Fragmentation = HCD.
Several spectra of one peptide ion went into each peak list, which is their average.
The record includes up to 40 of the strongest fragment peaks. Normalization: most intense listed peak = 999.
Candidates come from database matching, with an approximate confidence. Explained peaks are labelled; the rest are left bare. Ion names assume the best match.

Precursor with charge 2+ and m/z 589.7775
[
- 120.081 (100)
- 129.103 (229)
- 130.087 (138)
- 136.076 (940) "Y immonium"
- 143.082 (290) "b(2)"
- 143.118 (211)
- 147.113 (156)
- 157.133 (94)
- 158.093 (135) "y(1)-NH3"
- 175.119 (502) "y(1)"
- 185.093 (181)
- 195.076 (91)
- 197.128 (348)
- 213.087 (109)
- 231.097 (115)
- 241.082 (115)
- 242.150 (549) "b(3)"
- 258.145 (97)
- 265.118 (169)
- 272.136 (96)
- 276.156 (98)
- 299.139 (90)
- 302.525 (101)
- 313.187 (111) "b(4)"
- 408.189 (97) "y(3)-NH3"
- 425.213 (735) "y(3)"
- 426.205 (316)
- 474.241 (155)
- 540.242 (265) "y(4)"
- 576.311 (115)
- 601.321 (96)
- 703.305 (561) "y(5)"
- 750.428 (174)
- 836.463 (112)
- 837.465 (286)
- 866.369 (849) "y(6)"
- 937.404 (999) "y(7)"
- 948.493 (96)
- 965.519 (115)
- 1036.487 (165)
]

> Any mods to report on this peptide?
No modifications to list.

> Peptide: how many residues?
Its length is 10 residues.

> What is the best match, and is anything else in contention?
AAVAYYDSYR
P(correct): 0.99

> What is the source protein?
6-phosphogluconate dehydrogenase, decarboxylating (gnd, P00350), residues 423 to 432.

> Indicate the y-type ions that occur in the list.
y1, y3, y4, y5, y6 and y7.